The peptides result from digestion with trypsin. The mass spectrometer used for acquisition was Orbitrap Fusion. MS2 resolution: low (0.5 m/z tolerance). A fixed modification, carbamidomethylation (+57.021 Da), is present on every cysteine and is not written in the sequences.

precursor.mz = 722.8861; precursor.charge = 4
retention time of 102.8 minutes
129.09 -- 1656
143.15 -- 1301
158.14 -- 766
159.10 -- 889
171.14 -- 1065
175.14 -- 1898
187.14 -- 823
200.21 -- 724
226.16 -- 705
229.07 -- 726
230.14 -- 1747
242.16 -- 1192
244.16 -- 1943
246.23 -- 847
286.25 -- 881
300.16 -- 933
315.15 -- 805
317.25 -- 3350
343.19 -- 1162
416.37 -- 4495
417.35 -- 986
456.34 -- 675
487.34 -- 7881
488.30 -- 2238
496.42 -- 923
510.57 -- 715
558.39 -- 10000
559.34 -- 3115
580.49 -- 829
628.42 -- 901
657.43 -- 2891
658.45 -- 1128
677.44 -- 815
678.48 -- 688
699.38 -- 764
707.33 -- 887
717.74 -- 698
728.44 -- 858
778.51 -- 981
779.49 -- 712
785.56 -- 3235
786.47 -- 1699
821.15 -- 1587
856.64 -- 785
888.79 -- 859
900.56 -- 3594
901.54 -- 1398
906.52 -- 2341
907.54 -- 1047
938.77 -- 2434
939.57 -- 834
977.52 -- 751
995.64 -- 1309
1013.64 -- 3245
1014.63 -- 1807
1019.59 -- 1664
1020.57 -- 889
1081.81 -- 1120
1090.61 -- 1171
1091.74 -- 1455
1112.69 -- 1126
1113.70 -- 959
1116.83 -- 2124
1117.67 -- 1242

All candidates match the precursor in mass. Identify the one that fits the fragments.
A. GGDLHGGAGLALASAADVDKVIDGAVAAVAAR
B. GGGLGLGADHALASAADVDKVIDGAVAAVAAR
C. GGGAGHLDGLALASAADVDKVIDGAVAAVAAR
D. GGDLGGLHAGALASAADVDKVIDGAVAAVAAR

D - GGDLGGLHAGALASAADVDKVIDGAVAAVAAR.

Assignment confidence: very strong
Fragment assignments:
m/z 558.39: y6
m/z 487.34: y5
m/z 416.37: y4
m/z 900.56: y10
m/z 317.25: y3
m/z 1013.64: y11
m/z 785.56: y9
m/z 559.34: y6 isotope
m/z 657.43: y7
m/z 938.77: b21²⁺
m/z 906.52: b11
m/z 488.30: y5 isotope
m/z 1116.83: b25²⁺
m/z 175.14: y1
m/z 1014.63: y11 isotope
m/z 230.14: b3
m/z 786.47: y9 isotope
m/z 1019.59: b12
m/z 821.15: y17²⁺
m/z 1091.74: y24²⁺
m/z 901.54: y10 isotope
m/z 1090.61: b13
m/z 343.19: b4
m/z 658.45: y7 isotope
m/z 1112.69: y12
m/z 907.54: b11 isotope
m/z 417.35: y4 isotope
m/z 778.51: b9
m/z 1113.70: y12 isotope
m/z 1020.57: b12 isotope
m/z 707.33: b8
m/z 246.23: y2
m/z 856.64: y18²⁺
m/z 158.14: y1-NH3
m/z 510.57: b12²⁺